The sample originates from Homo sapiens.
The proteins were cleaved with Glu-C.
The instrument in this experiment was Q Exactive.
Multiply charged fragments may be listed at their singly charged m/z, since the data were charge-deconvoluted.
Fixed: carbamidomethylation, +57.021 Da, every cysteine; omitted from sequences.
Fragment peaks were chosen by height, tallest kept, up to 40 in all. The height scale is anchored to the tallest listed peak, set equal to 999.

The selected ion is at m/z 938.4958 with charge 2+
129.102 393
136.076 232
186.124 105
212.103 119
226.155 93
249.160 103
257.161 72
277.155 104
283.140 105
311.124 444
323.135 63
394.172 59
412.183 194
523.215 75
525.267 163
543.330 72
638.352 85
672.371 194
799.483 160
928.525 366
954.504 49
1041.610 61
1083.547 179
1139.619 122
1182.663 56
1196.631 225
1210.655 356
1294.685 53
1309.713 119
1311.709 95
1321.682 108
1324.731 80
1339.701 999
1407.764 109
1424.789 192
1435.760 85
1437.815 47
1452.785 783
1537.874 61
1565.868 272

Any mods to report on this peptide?
No, none.

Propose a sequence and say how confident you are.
{"AGKPKFGIEPNAELIYE": "secure"}

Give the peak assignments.
136.076 -> imm. Y | 186.124 -> int. GK | 212.103 -> int. PN | 226.155 -> int. KP | 249.160 -> int. IY-28 | 257.161 -> b3 | 277.155 -> int. IY | 283.140 -> int. PNA | 311.124 -> y2 | 412.183 -> int. EPNA | 525.267 -> int. PNAEL | 543.330 -> int. PKFGI | 638.352 -> int. PNAELI | 672.371 -> int. PKFGIE | 799.483 -> b8 | 928.525 -> b9 | 1139.619 -> b11 | 1182.663 -> a12 | 1210.655 -> b12 | 1311.709 -> a13 | 1321.682 -> b13-18 | 1339.701 -> b13 | 1424.789 -> a14 | 1435.760 -> b14-17 | 1452.785 -> b14 | 1537.874 -> a15 | 1565.868 -> b15

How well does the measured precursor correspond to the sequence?
The calculated value is m/z 938.4962, and the resulting error is -0.4 ppm.

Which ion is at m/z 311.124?
The signal at m/z 311.124 is annotated y2: the last 2 residues (YE), charge 1+.